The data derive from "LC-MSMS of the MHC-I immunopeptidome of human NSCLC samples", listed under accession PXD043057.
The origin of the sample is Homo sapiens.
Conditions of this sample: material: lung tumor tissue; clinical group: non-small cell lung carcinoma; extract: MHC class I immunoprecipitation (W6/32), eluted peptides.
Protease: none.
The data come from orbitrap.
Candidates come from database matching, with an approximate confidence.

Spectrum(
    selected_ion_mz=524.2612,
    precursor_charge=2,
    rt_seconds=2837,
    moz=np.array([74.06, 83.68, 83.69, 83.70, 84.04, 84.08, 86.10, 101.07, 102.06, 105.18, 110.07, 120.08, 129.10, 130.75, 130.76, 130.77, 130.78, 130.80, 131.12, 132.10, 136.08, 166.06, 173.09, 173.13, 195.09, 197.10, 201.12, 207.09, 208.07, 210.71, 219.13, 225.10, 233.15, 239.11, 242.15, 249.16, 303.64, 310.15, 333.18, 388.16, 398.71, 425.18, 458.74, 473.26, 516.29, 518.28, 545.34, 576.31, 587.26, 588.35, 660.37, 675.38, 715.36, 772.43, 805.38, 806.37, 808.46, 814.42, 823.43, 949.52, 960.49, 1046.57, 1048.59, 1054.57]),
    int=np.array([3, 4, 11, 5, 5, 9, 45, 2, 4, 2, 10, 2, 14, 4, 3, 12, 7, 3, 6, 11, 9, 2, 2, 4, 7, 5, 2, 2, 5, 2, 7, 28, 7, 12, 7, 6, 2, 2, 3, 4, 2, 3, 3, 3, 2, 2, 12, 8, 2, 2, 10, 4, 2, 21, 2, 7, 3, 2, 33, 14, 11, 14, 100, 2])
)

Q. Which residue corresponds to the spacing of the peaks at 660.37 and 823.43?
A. They sit 163.06 apart, and that matches tyrosine (Y) (residue mass 163.06).

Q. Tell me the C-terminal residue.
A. Leucine or isoleucine, symbol L/I.

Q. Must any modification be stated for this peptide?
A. No, there is none to report.

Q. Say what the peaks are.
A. 86.10 is immonium L/I; 110.07 is immonium H; 132.10 is y(1); 136.08 is immonium Y; 197.10 is a(2); 201.12 is y(2)-H2O; 207.09 is b(2)-H2O; 219.13 is y(2); 225.10 is b(2); 388.16 is b(3); 545.34 is y(5); 660.37 is y(6); 823.43 is y(7); 960.49 is y(8)

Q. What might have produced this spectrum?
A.
1. SHYDGIRSL, 90%
Looks chimeric with: THANYKVTL [z=2] - 233.15 is y(2); 239.11 is b(2); 310.15 is b(3); 587.26 is b(5); 808.46 is y(7); 814.42 is b(7)